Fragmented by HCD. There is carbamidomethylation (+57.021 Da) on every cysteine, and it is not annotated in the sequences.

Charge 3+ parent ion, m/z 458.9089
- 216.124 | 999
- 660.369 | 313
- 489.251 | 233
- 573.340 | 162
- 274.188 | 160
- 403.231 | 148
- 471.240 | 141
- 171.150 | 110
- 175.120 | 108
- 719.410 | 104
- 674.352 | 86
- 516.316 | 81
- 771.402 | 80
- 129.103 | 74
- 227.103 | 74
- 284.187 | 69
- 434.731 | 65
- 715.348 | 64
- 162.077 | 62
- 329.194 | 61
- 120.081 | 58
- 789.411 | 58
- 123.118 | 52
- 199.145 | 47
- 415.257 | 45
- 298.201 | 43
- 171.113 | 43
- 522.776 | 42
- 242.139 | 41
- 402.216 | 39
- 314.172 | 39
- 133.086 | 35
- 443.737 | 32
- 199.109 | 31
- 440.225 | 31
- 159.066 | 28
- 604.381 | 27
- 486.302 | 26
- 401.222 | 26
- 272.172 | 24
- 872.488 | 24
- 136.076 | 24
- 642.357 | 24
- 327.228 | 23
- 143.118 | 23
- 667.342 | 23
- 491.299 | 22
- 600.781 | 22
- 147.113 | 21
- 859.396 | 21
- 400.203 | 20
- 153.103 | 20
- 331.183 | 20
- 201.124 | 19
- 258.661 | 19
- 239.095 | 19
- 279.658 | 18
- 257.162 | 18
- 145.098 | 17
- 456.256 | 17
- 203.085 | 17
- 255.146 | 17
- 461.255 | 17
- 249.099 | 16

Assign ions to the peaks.
175.120 → y1+
274.188 → y2+
403.231 → y3+
516.316 → y4+
258.661 → y4++
573.340 → y5+
660.369 → y6+
789.411 → y7+
443.737 → y8++
522.776 → y10++
331.183 → b3+
402.216 → b4+
489.251 → b5+
715.348 → b7+
859.396 → b9+
257.162 → y2-NH3+
642.357 → y6-H2O+
771.402 → y7-H2O+
434.731 → y8-H2O++
471.240 → b5-H2O+
461.255 → a5+
143.118 → int GL-CO
171.113 → int GL
199.109 → int PE-CO
203.085 → int AM
227.103 → int PE

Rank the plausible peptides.
KAMASPESGLEVR
Posterior probability: 99%
Next best: none found

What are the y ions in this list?
y1, y2, y3, y4, y5, y6, y7, y8 and y10.

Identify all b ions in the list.
b3, b4, b5, b7 and b9.